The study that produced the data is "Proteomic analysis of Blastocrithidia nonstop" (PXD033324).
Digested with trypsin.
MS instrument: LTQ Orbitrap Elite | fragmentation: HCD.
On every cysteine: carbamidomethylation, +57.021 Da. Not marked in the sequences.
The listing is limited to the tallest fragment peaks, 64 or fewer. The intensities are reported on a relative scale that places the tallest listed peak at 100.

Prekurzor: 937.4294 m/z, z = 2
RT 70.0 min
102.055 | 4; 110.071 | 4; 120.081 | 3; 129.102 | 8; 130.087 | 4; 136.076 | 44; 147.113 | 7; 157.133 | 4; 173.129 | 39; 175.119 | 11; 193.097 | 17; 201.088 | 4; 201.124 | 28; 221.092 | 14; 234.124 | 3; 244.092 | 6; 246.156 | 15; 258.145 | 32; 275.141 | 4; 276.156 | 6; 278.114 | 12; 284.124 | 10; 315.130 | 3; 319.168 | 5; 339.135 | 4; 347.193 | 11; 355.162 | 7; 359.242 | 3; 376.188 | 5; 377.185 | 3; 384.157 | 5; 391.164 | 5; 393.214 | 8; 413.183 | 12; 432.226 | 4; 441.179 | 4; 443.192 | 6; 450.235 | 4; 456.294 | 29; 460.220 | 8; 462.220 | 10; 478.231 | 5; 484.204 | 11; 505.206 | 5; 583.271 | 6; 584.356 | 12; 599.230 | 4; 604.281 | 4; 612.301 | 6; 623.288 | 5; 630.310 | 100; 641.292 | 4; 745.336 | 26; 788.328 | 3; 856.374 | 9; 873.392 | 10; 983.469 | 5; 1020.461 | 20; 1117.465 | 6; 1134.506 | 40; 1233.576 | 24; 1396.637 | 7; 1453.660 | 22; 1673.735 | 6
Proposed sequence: SLGYGYVNFQDPADAEK (almost certain, 99%)
Elemental formula: C84H120N20O29 | Calculated monoisotopic mass: 1872.8530 Da | Precursor error: -4.7 ppm | Cleavages seen: 14 of 16 | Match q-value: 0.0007 | Precursor neutral mass: 1872.844 Da
What each peak is:
| m/z | ion |
|---|---|
| 147.113 | y1 +K |
| 276.156 | y2 +E |
| 347.193 | y3 +A |
| 462.220 | y4 +D |
| 630.310 | y6 +PA |
| 745.336 | y7 +D |
| 873.392 | y8 +Q |
| 1020.461 | y9 +F |
| 1134.506 | y10 +N |
| 1233.576 | y11 +V |
| 1396.637 | y12 +Y |
| 1453.660 | y13 +G |
| 1673.735 | y15 +GY |
| 201.124 | b2 +SL |
| 258.145 | b3 +G |
| 478.231 | b5 +YG |
| 641.292 | b6 +Y |
| 129.102 | y1-H2O |
| 130.087 | y1-NH3 |
| 612.301 | y6-H2O |
| 856.374 | y8-NH3 |
| 460.220 | b5-H2O |
| 623.288 | b6-H2O |
| 983.469 | b9-H2O |
| 173.129 | a2 |
| 450.235 | a5 |
| 193.097 | int. GY-CO |
| 201.088 | int. AE |
| 221.092 | int. GY |
| 244.092 | int. QD |
| 278.114 | int. GYG |
| 284.124 | int. DPA |
| 355.162 | int. PADA |
| 377.185 | int. YVN |
| 384.157 | int. YGY |
| 391.164 | int. FQD |
| 441.179 | int. GYGY |
| 484.204 | int. PADAE |
| 505.206 | int. NFQD |
| 102.055 | E immonium |
| 120.081 | F immonium |
| 136.076 | Y immonium |